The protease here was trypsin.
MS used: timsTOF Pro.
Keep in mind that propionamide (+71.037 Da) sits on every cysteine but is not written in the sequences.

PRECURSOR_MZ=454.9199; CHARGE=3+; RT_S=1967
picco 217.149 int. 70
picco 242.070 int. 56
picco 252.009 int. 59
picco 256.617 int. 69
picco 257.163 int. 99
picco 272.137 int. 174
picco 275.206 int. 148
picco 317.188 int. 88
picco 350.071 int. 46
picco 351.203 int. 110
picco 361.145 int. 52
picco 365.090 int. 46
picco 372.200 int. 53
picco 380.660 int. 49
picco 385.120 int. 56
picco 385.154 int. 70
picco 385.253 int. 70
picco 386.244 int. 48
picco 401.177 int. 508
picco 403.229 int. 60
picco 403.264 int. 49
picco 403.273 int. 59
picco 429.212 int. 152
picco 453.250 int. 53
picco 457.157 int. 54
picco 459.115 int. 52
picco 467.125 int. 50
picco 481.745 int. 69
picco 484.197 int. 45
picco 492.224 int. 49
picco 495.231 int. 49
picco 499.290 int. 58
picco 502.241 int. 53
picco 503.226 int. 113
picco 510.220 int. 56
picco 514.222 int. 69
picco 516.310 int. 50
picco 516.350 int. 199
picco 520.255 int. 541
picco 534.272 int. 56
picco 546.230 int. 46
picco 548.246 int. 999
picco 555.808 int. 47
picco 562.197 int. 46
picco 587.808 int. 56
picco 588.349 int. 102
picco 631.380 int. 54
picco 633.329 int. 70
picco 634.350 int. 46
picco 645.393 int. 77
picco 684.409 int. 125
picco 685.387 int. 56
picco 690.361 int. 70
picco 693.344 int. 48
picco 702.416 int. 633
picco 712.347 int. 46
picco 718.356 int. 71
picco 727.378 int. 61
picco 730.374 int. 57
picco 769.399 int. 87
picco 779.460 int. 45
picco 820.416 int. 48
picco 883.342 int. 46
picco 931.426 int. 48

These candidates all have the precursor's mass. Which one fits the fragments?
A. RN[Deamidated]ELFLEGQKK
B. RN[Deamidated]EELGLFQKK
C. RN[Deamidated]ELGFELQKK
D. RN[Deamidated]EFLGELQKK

Select D (RN[Deamidated]EFLGELQKK). The b and y ions that match come to 5 for A, 4 for B, 7 for C and 9 for D.

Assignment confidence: 99%
Peak labels:
| m/z | ion |
|---|---|
| 257.163 | internal QK |
| 272.137 | b2 |
| 275.206 | y2 |
| 385.253 | y3-18 |
| 386.244 | y3-17 |
| 401.177 | b3 |
| 403.264 | y3 |
| 499.290 | internal ELQK |
| 516.350 | y4 |
| 520.255 | a4 |
| 548.246 | b4 |
| 645.393 | y5 |
| 684.409 | y6-18 |
| 685.387 | y6-17 |
| 690.361 | a6 |
| 702.416 | y6 |
| 718.356 | b6 |